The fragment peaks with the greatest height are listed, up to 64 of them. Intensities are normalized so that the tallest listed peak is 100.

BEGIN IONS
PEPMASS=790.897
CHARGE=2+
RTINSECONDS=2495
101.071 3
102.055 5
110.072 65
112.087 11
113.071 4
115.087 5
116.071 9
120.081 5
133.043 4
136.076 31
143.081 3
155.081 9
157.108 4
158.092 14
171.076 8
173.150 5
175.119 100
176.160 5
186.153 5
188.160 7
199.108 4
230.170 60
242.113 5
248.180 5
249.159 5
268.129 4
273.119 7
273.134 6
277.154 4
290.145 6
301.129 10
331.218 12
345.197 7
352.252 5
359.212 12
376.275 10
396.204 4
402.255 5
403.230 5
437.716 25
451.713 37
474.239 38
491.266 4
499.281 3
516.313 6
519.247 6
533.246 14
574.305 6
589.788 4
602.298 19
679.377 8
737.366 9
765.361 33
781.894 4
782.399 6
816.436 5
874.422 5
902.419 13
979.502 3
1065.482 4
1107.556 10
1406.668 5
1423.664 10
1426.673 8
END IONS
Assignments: 175.119 = y1 | 290.145 = y2 | 403.230 = y3 | 516.313 = y4 | 679.377 = y5 | 816.436 = y6 | 979.502 = y7 | 1107.556 = y8 | 359.212 = b1 | 474.239 = b2 | 602.298 = b3 | 765.361 = b4 | 902.419 = b5 | 451.713 = b5++ | 1065.482 = b6 | 533.246 = b6++ | 589.788 = b7++ | 1406.668 = b9 | 157.108 = y1-H2O | 158.092 = y1-NH3 | 273.119 = y2-NH3 | 331.218 = a1 | 574.305 = a3 | 737.366 = a4 | 874.422 = a5 | 781.894 = precursor-H2O++ | 249.159 = internal YL-CO | 273.134 = internal YH-CO | 277.154 = internal YL | 301.129 = internal YH | 101.071 = immonium Q | 102.055 = immonium E | 110.072 = immonium H | 112.087 = immonium R-NH3 | 136.076 = immonium Y | 230.170 = whole tag | 782.399 = precursor-H2O++ isotope
Call: (+229.16)-EDQYHYLLDR (confident, 99%)
Modified residues: a TMT 6/10/11-plex tag on the N-terminus; Monoisotopic mass: 1579.7834 Da; Explained intensity: 77%; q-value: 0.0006; Residues whose order the peaks leave open: none

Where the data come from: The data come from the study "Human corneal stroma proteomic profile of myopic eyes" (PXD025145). Sampled organism(s): Homo sapiens. Sample details: run type: fraction series; material: corneal stroma tissue (surgical lenticule); clinical group: myopia; tmt channels: low myopia (3 pools) and high myopia (3 pools); fraction: fraction 2. The digestion used trypsin. Instrument = Q Exactive; fragmentation = HCD.